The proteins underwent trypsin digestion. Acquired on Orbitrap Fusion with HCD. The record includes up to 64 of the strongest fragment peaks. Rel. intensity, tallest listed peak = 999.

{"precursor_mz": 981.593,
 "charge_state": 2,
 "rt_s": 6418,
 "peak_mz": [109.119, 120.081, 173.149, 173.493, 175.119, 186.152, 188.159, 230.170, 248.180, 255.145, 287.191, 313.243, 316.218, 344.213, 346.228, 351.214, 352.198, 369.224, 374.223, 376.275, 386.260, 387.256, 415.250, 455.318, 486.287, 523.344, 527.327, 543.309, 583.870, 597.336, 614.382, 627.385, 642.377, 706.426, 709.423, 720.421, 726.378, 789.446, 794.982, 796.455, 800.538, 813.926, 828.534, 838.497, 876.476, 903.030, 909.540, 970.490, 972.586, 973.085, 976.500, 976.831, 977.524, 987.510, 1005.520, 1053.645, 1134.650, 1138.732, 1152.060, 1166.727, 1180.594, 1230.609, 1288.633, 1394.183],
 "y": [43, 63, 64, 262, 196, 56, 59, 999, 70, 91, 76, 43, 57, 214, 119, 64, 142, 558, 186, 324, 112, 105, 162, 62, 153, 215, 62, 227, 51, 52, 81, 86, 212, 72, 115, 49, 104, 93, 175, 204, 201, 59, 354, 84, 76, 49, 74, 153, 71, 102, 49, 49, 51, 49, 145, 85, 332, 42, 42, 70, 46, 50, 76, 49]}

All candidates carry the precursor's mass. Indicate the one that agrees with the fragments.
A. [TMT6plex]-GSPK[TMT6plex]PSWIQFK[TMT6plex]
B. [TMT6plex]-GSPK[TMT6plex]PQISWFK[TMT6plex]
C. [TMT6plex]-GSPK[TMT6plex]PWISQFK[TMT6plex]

It's B: [TMT6plex]-GSPK[TMT6plex]PQISWFK[TMT6plex]. b and y ion matches: 9 for A, 17 for B and 9 for C.

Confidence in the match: firm, 99%
Peak annotations:
376.275 y1
523.344 y2
709.423 y3
796.455 y4
909.540 y5
1134.650 y7
794.982 y9^2
838.497 y10^2
287.191 b1
374.223 b2
828.534 b4
1053.645 b6
527.327 b6^2
1166.727 b7
583.870 b7^2
627.385 b8^2
720.421 b9^2
346.228 a2
800.538 a4
1138.732 a7
972.586 p-H2O^2
973.085 p-NH3^2
120.081 Imm-F
230.170 whole tag
Probably mixed in: [TMT6plex]-NAAGVFSEPSESTGAITVRDEVEPPR, 3+, precursor 982.17. Ions: y1 175.119, y3 369.224, b2 415.250, b3 486.287, b4 543.309, y5 597.336, b5 642.377, y6 726.378, b6 789.446, b7 876.476, b8 1005.520